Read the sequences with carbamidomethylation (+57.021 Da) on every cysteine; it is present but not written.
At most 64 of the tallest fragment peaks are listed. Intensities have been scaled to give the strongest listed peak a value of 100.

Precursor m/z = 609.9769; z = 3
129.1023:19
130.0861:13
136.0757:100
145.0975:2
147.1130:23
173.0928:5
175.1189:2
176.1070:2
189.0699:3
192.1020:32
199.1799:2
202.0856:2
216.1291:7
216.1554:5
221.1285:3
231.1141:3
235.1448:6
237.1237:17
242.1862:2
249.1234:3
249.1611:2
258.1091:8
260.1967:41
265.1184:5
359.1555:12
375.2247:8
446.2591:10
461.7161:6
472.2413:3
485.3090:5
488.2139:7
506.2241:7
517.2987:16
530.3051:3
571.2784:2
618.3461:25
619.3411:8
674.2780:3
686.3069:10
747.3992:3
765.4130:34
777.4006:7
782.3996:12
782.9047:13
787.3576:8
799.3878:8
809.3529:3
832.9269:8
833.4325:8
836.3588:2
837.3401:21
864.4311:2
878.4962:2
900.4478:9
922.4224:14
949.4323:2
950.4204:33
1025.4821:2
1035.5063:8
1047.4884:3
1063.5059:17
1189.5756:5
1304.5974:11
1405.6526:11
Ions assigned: 129.1023 (y1-H2O), 130.0861 (y1-NH3), 136.0757 (imm Y), 145.0975 (int(TA-CO)), 147.1130 (y1), 173.0928 (int(TA)), 221.1285 (int(FT-CO)), 231.1141 (int(FT-H2O)), 237.1237 (a2), 242.1862 (y2-H2O), 249.1234 (int(FT)), 258.1091 (int(AAD)), 260.1967 (y2), 265.1184 (b2), 359.1555 (int(TAAD)), 375.2247 (y3), 446.2591 (y4), 517.2987 (y5), 618.3461 (y6), 747.3992 (y7-H2O), 765.4130 (y7), 782.3996 (y14²⁺), 782.9047 (y14²⁺+i), 832.9269 (y15²⁺), 833.4325 (y15²⁺+i), 837.3401 (b7), 878.4962 (y8), 922.4224 (a8), 950.4204 (b8), 1035.5063 (a9), 1063.5059 (b9)
Likeliest peptide: YTN(+0.98)DRGELIFTAADIK
Chance of being right: 90%
Elemental formula: C81H126N20O28
Theoretical neutral mass: 1826.9050 Da
Error: +2.1 ppm
Explained intensity: 72%
Measured neutral mass: 1826.909 Da
Order taken from the database: N3-E7

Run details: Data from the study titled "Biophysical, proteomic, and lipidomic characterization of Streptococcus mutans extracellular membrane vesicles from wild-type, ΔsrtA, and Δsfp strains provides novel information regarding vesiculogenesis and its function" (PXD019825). The sample comes from Streptococcus mutans serotype C. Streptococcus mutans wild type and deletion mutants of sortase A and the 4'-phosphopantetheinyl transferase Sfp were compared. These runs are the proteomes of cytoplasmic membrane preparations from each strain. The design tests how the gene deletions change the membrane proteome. Conditions of this sample: material: cytoplasmic membrane; medium: Terleckyj defined medium; genotype: srtA deletion. Digestion: trypsin. Measurements were performed with Q Exactive HF as the instrument.